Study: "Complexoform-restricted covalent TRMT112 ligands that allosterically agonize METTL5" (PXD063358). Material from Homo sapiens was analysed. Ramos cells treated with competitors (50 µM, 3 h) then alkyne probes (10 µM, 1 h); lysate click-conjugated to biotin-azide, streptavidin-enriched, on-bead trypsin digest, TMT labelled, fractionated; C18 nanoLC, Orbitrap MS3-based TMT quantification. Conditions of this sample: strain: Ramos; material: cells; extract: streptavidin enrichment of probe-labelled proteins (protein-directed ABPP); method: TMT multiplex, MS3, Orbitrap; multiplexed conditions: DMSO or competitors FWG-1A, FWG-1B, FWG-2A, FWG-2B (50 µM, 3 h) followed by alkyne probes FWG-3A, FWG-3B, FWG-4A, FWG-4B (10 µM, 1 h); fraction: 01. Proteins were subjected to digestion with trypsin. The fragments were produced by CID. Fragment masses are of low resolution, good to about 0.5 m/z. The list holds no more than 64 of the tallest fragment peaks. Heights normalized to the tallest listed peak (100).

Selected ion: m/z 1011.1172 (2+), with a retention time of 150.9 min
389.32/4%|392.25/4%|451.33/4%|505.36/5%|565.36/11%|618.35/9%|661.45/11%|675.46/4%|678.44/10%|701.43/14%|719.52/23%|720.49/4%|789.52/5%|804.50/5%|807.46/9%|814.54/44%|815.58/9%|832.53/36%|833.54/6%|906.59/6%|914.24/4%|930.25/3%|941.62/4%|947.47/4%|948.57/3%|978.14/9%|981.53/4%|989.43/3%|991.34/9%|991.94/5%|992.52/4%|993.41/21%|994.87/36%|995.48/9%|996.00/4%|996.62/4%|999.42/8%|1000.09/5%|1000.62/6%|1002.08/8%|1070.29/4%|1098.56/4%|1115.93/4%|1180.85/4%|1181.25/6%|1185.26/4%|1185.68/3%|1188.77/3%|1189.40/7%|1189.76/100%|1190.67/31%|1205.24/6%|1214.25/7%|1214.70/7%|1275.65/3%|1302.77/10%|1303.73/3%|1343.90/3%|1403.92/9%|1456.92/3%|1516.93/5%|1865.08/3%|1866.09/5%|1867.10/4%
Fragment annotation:
- y1 +K(tmtpro), 451.33
- y3 +GG, 565.36
- y4 +L, 678.44
- y5 +E, 807.46
- y6 +V, 906.59
- y8 +PW, 1189.76
- y9 +I, 1302.77
- y10 +T, 1403.92
- y11 +L, 1516.93
- b1 +(tmtpro)-S, 392.25
- b2 +I, 505.36
- b3 +L, 618.35
- b4 +T, 719.52
- b5 +I, 832.53
- b8 +PWV, 1214.70
- b9 +E, 1343.90
- b10 +L, 1456.92
- y4-NH3, 661.45
- y5-H2O, 789.52
- b4-H2O, 701.43
- b5-H2O, 814.54
- a5, 804.50
- p-H2O++, 1002.08
- b4 isotope, 720.49
- b5-H2O isotope, 815.58
- b5 isotope, 833.54
- y8 isotope, 1190.67
- y9 isotope, 1303.73
Top hit: (tmtpro)-SILTIPWVELGGK(tmtpro), probability 99%
Modifications: a TMTpro tag on the N-terminus and a TMTpro tag on K13
Chemical formula: C83[13C]14H159N17[15N]4O24
Calculated mass: 2020.2218 Da
Precursor error: -1.0 ppm
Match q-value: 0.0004
Taxon: Homo sapiens
Observed mass: 2020.220 Da
Stretches of unproven order: P6-W7